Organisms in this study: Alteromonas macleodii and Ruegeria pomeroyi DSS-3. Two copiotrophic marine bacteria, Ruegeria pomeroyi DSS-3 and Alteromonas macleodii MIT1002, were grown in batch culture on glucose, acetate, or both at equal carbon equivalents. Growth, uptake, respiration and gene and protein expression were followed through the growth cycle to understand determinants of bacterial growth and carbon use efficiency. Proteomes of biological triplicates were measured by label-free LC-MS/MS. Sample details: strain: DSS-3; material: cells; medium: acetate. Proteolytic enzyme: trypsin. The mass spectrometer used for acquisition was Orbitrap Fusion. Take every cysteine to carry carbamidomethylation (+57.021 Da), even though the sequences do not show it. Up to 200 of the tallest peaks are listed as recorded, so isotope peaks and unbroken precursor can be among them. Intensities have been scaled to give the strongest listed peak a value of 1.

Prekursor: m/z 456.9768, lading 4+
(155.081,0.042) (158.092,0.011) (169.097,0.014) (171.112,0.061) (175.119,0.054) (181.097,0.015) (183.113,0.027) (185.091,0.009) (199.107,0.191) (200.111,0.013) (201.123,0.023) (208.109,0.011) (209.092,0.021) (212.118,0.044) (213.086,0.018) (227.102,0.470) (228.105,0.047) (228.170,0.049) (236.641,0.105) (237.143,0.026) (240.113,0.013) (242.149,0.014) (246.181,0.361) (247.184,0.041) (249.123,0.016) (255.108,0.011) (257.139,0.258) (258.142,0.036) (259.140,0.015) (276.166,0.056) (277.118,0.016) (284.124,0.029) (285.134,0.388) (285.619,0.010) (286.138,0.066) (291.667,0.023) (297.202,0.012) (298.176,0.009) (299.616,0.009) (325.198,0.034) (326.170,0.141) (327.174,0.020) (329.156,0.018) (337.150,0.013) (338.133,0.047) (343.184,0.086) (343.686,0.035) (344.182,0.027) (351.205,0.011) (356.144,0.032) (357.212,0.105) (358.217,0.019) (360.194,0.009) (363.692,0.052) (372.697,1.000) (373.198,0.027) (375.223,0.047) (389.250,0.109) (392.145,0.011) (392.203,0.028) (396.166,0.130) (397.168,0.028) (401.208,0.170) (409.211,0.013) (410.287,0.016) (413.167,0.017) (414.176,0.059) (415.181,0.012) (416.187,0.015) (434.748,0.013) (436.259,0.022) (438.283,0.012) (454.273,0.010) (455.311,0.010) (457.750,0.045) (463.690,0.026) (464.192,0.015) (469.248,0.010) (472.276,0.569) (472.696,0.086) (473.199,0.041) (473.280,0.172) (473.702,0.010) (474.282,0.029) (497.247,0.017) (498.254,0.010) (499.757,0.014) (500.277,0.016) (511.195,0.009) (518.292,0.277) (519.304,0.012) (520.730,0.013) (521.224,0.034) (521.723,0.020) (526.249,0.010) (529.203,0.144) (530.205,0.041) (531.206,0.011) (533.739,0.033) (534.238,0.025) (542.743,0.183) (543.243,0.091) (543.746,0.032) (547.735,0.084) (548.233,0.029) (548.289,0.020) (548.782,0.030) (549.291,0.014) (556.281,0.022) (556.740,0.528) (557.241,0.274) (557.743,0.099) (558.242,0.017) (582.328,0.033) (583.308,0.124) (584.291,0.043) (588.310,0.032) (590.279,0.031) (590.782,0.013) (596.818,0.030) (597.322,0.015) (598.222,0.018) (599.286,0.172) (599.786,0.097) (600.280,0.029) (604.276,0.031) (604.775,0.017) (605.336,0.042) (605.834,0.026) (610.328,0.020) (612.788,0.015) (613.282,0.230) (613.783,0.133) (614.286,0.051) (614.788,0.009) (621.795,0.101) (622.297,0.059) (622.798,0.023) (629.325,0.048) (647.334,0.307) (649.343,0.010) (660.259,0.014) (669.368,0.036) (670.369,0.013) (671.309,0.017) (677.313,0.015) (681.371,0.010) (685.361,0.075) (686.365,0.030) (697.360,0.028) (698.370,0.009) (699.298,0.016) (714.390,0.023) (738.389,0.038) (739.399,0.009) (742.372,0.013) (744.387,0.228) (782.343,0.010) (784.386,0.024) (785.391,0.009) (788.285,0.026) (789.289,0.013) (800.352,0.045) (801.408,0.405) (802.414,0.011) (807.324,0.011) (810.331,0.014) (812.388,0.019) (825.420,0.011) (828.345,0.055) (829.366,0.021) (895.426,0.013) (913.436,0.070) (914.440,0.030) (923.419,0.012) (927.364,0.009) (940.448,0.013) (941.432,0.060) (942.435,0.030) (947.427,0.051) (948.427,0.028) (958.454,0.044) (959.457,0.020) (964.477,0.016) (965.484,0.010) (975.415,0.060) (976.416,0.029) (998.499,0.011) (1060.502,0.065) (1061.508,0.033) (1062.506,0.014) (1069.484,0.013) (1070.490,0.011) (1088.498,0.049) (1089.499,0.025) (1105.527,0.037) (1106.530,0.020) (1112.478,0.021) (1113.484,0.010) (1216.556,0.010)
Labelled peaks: y2 +VK = 246.18, y3 +E = 375.22, y4 +P = 472.28, y4^2 = 236.64, y6^2 +LQ = 357.21, y9^2 +RPA = 519.30, y11^2 +GD = 605.34, b2 +HF = 285.13, b3 +E = 414.18, b4 +D = 529.20, b7 +SGD = 788.29, b8^2 +R = 472.70, b9^2 +P = 521.22, b10 +A = 1112.48, b10^2 = 556.74, b11^2 +L = 613.28, b12^2 +Q = 677.31, y2-H2O = 228.17, y5-H2O = 582.33, y5-NH3 = 583.31, y5-H2O^2 = 291.67, y11-NH3^2 = 596.82, y13-H2O^2 = 697.36, b3-H2O = 396.17, b4-H2O = 511.20, b5-H2O = 598.22, b5-H2O^2 = 299.62, b8-NH3 = 927.36, b8-H2O^2 = 463.69, b10-H2O^2 = 547.74, b11-H2O^2 = 604.28, a2 = 257.14, int. RPA = 325.20, int. PEV = 326.17, int. GDR = 329.16, int. FED = 392.15, int. SGDR = 416.19, int. RPAL = 438.28, y4^2 isotope = 237.14, y2 isotope = 247.18, a2 isotope = 258.14, b2 isotope = 286.14, int. PEV isotope = 327.17, b3-H2O isotope = 397.17, b3 isotope = 415.18, b8-H2O^2 isotope = 464.19, b8^2 isotope = 473.20, y4 isotope = 473.28, b8^2 2nd isotope = 473.70, y4 2nd isotope = 474.28, b9^2 isotope = 521.72, b4 isotope = 530.21, b4 2nd isotope = 531.21, b10-H2O^2 isotope = 548.23, b10^2 isotope = 557.24, b10^2 2nd isotope = 557.74, b10^2 3rd isotope = 558.24, y11-NH3^2 isotope = 597.32, b11-H2O^2 isotope = 604.78, y11^2 isotope = 605.83, b11^2 isotope = 613.78, b11^2 2nd isotope = 614.29, b11^2 3rd isotope = 614.79, b7 isotope = 789.29, b10 isotope = 1113.48
Best match: HFEDSGDRPALQPEVK
Match probability: 99%
Competing matches: nothing close
Elemental formula: C79H121N23O27 | Precursor error: -1.2 ppm | Share of listed intensity explained: 43% | Bond coverage: 12 of 15 | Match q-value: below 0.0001 | Species: Ruegeria pomeroyi | Order not shown by the fragments: H1-F2, G6-D7, V15-K16
Probably co-isolated: LGPEEITR (2+), giving b2 = 171.11, y1 = 175.12, y2 = 276.17, y3 = 389.25, y4 = 518.29, b5 = 526.25, y5 = 647.33, y6 = 744.39, y7 = 801.41